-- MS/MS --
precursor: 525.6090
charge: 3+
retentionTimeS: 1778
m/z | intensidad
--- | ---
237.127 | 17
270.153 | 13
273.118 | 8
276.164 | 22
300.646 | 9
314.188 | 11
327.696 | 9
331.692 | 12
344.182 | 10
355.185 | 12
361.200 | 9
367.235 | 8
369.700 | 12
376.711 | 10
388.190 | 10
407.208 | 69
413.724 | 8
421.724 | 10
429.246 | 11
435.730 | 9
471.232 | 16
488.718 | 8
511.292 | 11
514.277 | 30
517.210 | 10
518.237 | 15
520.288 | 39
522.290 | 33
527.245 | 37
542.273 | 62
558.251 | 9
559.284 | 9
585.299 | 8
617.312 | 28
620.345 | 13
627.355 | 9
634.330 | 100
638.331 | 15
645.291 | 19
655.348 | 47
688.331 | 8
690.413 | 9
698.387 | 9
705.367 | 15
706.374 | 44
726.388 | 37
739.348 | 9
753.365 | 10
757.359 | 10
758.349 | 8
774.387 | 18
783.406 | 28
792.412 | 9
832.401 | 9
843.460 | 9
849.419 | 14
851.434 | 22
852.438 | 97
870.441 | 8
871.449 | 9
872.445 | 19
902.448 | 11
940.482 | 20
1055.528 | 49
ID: YGLHAIAGSANIMTR (very strong, 99%)
Modifications: none; Formula: C68H111N21O20S; Theoretical neutral mass: 1573.8035 Da; Backbone bonds with an ion: 11 of 14; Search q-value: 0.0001; Measured neutral mass: 1573.805 Da; Residues the ladder does not order: G2-H4, T14-R15
Labelled peaks:
- y2, 276.164
- y3, 407.208
- y4, 520.288
- y5, 634.330
- y6, 705.367
- y8, 849.419
- y14(2+), 706.374
- b4, 471.232
- b5, 542.273
- b6, 655.348
- b7, 726.388
- b8, 783.406
- b9, 870.441
- b9(2+), 435.730
- b11, 1055.528
- y5-NH3, 617.312
- y6-NH3, 688.331
- y6-H2O(2+), 344.182
- y7-H2O, 774.387
- y7-NH3(2+), 388.190
- y8-NH3, 832.401
- y9-H2O, 902.448
- b9-H2O, 852.438
- a5, 514.277
- a6, 627.355
- int. SAN, 273.118
- b9 M+1, 871.449

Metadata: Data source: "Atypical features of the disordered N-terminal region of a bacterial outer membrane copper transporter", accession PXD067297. The biological source of the sample is Caulobacter vibrioides NA1000. Conditions of this sample: strain: NA1000; medium: PYE. Digestion of the proteins employed trypsin. Acquisition instrument: timsTOF Pro.